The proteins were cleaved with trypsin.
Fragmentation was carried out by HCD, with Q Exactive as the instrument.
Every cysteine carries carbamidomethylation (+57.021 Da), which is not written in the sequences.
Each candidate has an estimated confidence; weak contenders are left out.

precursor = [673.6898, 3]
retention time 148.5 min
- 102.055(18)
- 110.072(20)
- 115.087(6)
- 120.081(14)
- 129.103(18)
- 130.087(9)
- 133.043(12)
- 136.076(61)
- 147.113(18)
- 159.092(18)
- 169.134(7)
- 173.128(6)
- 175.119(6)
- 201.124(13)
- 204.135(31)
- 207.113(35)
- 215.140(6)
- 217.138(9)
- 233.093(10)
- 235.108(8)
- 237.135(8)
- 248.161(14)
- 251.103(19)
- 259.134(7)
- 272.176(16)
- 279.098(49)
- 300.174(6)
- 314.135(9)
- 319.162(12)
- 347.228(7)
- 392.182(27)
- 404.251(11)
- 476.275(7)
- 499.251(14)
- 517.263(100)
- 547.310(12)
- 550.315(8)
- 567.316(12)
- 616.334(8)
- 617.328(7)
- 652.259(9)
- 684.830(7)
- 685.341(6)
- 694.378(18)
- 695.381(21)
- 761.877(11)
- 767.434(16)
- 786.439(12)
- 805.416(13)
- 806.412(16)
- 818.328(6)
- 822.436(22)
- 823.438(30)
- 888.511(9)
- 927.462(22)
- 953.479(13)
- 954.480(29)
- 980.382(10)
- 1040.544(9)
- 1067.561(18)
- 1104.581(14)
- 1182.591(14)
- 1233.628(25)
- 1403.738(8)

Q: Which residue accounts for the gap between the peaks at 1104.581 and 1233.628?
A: Observed 129.047, residue mass 129.043, matched to glutamate (E).

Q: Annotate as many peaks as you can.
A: y5 517.263; y2 204.135; b10 1233.628; immonium H 110.072; y1-H2O 129.103; y1 147.113; immonium W 159.092; immonium E 102.055; a2 272.176; y5-H2O 499.251; b9 1104.581; y8 786.439; y3 319.162; b7 888.511; y1-NH3 130.087; internal PTD 314.135; b4 550.315; b12 1403.738; y6 616.334; y5(2+) 259.134; b2 300.174

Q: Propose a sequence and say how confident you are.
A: WIIHPQLSEELGVPTDGK (prob. 0.99)

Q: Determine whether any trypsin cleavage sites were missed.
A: None.

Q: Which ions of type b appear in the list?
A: b2, b4, b7, b9, b10 and b12.

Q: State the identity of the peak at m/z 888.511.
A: The peak at m/z 888.511 is b7: the first 7 residues (WIIHPQL), charge 1+.

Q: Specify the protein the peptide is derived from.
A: tRNA pseudouridine synthase Pus10 (PUS10, E1C8Y6, Gallus gallus), residues 197 to 214.